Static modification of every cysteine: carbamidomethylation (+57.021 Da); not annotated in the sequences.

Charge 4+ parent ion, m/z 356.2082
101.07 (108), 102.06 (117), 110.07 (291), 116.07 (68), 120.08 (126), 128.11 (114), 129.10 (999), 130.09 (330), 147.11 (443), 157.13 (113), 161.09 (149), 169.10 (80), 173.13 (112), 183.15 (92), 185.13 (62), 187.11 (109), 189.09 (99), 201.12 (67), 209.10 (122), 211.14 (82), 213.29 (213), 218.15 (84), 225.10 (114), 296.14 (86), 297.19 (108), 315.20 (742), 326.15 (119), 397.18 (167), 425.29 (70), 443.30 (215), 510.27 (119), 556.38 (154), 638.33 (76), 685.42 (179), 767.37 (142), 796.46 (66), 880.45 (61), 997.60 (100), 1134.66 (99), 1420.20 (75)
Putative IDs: {"VTSHALQELKPAK": 0.99}
Modifications: none
Formula: C63H108N18O19
Share of listed intensity explained: 81%
Neutral mass: 1420.804 Da
Marked peaks: 101.07 (immonium Q), 102.06 (immonium E), 110.07 (immonium H), 129.10 (y1-H2O), 130.09 (y1-NH3), 147.11 (y1), 157.13 (AL-CO internal), 161.09 (TS-CO internal), 169.10 (PA internal), 173.13 (a2), 185.13 (AL internal), 189.09 (TS internal), 201.12 (b2), 209.10 (HA internal), 218.15 (y2), 225.10 (SH internal), 296.14 (SHA internal), 297.19 (y3-H2O), 315.20 (y3), 326.15 (TSH internal), 397.18 (TSHA internal), 425.29 (y4-H2O), 443.30 (y4), 556.38 (y5), 685.42 (y6), 796.46 (y7-NH3), 997.60 (y9), 1134.66 (y10)

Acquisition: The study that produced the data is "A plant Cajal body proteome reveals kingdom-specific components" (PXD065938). The sample under study is from Nicotiana benthamiana. Conditions of this sample: material: leaf; extract: streptavidin-enriched biotinylated proteins; treatment: biotin labelling; method: Q Exactive HF, top7; pooled peak list. Protein digestion was performed with trypsin. Fragments with a clear isotope pattern were recalculated as singly charged ions.